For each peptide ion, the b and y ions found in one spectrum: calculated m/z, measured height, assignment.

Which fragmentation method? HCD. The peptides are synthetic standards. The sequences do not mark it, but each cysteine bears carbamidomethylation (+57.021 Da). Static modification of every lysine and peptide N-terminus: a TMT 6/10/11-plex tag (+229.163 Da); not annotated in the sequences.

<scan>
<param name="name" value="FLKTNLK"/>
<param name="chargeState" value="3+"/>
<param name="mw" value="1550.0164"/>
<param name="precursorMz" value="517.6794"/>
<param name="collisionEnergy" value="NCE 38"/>
<mz>376.276 377.239 424.294 474.818 489.360 490.323 531.358 531.839 587.900 603.403 704.450 847.581 948.628 1062.671 1175.755</mz>
<RelativeIntensity>1.000 0.910 0.420 0.230 0.470 0.340 0.750 0.990 0.930 0.360 0.530 0.040 0.020 0.050 0.020</RelativeIntensity>
<label>"y1" "b1" "b3(2+)" "b4(2+)" "y2" "b2" "y5(2+)" "b5(2+)" "y6(2+)" "y3" "y4" "b3" "b4" "b5" "b6"</label>
</scan>

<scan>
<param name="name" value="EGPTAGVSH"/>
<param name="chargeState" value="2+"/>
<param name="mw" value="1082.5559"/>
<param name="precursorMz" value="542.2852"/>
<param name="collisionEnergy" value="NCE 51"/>
<mz>156.077 243.109 359.213 416.234 513.287 614.335 685.372 742.393</mz>
<RelativeIntensity>1.000 0.220 0.270 0.300 0.050 0.240 0.190 0.250</RelativeIntensity>
<label>"y1" "y2" "b1" "b2" "b3" "b4" "b5" "b6"</label>
</scan>

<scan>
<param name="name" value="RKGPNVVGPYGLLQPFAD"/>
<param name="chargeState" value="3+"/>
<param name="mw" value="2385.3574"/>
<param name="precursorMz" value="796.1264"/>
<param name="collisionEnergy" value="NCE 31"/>
<mz>134.045 205.082 352.150 386.271 449.203 506.327 555.861 577.262 605.395 633.906 682.432 763.964 792.475 849.017 905.559 969.588 1209.783</mz>
<RelativeIntensity>0.020 0.080 0.140 0.010 1.000 0.020 0.030 0.040 0.080 0.060 0.010 0.090 0.500 0.760 0.590 0.990 0.020</RelativeIntensity>
<label>"y1" "y2" "y3" "b1" "y4" "b5(2+)" "b6(2+)" "y5" "b7(2+)" "b8(2+)" "b9(2+)" "b10(2+)" "b11(2+)" "b12(2+)" "b13(2+)" "b14(2+)" "b7"</label>
</scan>

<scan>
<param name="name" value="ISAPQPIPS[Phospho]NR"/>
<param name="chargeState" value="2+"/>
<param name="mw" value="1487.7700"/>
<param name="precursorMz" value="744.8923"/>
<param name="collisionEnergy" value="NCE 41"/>
<mz>175.119 289.162 343.254 430.286 501.323 598.376 726.435 823.488 936.572</mz>
<RelativeIntensity>0.440 0.160 0.620 0.860 1.000 0.090 0.790 0.070 0.220</RelativeIntensity>
<label>"y1" "y2" "b1" "b2" "b3" "b4" "b5" "b6" "b7"</label>
</scan>

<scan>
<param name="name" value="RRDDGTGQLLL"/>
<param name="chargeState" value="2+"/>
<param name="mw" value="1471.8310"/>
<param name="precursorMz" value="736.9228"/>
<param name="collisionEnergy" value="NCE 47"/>
<mz>132.102 245.186 386.271 415.228 465.751 494.262 542.372 544.291 558.291 614.833 657.399 987.517 1087.574 1115.575</mz>
<RelativeIntensity>0.098 0.185 0.304 0.033 0.076 1.000 0.152 0.880 0.576 0.054 0.087 0.141 0.043 0.043</RelativeIntensity>
<label>"y1" "y2" "b1" "b5(2+)" "b6(2+)" "b7(2+)" "b2" "y10(2+)" "b8(2+)" "b9(2+)" "b3" "b7" "y10" "b8"</label>
</scan>

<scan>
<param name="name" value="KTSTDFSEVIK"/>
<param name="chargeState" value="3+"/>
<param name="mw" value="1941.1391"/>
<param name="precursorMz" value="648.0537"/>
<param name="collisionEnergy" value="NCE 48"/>
<mz>294.218 294.718 344.742 376.276 388.258 438.781 489.360 496.295 569.829 587.428 588.428 613.345 677.866 678.366 688.476 717.471 775.508 804.503 951.571 991.582</mz>
<RelativeIntensity>0.060 0.010 0.060 0.600 0.080 0.070 0.300 1.000 0.110 0.080 0.110 0.090 0.050 0.030 0.020 0.030 0.010 0.040 0.020 0.090</RelativeIntensity>
<label>"b1(2+)" "y3(2+)" "b2(2+)" "y1" "b3(2+)" "b4(2+)" "y2" "b5(2+)" "b6(2+)" "b1" "y3" "b7(2+)" "b8(2+)" "y10(2+)" "b2" "y4" "b3" "y5" "y6" "b5"</label>
</scan>

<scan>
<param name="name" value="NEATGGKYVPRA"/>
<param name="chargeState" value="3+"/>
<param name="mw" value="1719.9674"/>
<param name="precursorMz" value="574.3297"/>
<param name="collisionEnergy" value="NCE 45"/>
<mz>343.209 344.213 442.277 473.256 538.824 544.293 558.824 589.348 605.341 624.867 640.356 645.341 689.890 702.362 759.383 1076.641 1177.689</mz>
<RelativeIntensity>0.540 0.610 0.150 0.800 0.110 0.470 1.000 0.230 0.160 0.130 0.730 0.220 0.210 0.130 0.160 0.100 0.150</RelativeIntensity>
<label>"y3" "b1" "y4" "b2" "y8(2+)" "b3" "b7(2+)" "y9(2+)" "y5" "y10(2+)" "b8(2+)" "b4" "b9(2+)" "b5" "b6" "y8" "y9"</label>
</scan>

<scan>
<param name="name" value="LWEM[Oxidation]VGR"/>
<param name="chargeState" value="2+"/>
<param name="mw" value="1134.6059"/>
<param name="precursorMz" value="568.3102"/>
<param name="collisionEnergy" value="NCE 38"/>
<mz>175.119 232.140 331.209 343.254 478.244 529.334 658.376 793.366 805.412 904.480 961.501</mz>
<RelativeIntensity>0.910 0.190 0.210 1.000 0.080 0.530 0.940 0.100 0.200 0.050 0.060</RelativeIntensity>
<label>"y1" "y2" "y3" "b1" "y4" "b2" "b3" "y6" "b4" "b5" "b6"</label>
</scan>

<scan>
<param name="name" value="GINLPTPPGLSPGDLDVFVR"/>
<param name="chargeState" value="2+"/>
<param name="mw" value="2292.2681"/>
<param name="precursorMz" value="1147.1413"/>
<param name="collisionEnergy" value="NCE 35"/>
<mz>175.119 274.187 287.192 400.276 421.256 514.319 520.324 627.403 635.351 724.456 734.893 748.435 825.503 863.462 920.484 1017.536 1076.630 1104.568 1189.714 1217.652 1274.674 1276.746 1371.727 1468.779 1545.847 1569.827 1666.880 1773.958 1779.964 1894.007</mz>
<RelativeIntensity>0.200 0.040 0.160 0.220 0.070 1.000 0.590 0.940 0.060 0.080 0.320 0.530 0.500 0.030 0.020 0.220 0.040 0.140 0.090 0.040 0.140 0.130 0.160 0.550 0.070 0.070 0.730 0.050 0.050 0.060</RelativeIntensity>
<label>"y1" "y2" "b1" "b2" "y3" "b3" "y4" "b4" "y5" "b5" "y14(2+)" "y6" "b6" "y7" "y8" "y9" "b9" "y10" "b10" "y11" "y12" "b11" "y13" "y14" "b14" "y15" "y16" "b16" "y17" "y18"</label>
</scan>

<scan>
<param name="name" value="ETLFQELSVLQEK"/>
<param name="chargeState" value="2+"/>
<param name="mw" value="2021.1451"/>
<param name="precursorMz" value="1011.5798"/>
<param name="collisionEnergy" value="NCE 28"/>
<mz>359.213 376.276 460.260 505.318 573.345 633.377 720.413 746.461 832.477 845.529 848.472 932.561 977.514 1045.646 1090.598 1174.688 1177.630 1276.699 1302.747 1389.783 1449.815 1517.841 1663.947</mz>
<RelativeIntensity>0.650 1.000 0.430 0.600 0.830 0.730 0.610 0.910 0.020 0.270 0.400 0.610 0.490 0.340 0.330 0.150 0.120 0.110 0.120 0.090 0.090 0.020 0.020</RelativeIntensity>
<label>"b1" "y1" "b2" "y2" "b3" "y3" "b4" "y4" "y12(2+)" "y5" "b5" "y6" "b6" "y7" "b7" "y8" "b8" "b9" "y9" "b10" "y10" "b11" "y12"</label>
</scan>

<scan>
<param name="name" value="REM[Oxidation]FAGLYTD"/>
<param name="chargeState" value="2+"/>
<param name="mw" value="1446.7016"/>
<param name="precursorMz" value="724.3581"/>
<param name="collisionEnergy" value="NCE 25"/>
<mz>134.045 235.092 386.271 398.156 440.731 469.242 515.314 525.784 568.261 607.315 639.298 657.839 662.349 786.367 809.418 880.455 937.476 1050.560 1213.624</mz>
<RelativeIntensity>0.020 0.330 0.040 0.150 0.080 0.060 0.060 0.330 0.020 0.900 0.020 1.000 0.030 0.020 0.030 0.030 0.030 0.140 0.120</RelativeIntensity>
<label>"y1" "y2" "b1" "y3" "b5(2+)" "b6(2+)" "b2" "b7(2+)" "y5" "b8(2+)" "y6" "b9(2+)" "b3" "y7" "b4" "b5" "b6" "b7" "b8"</label>
</scan>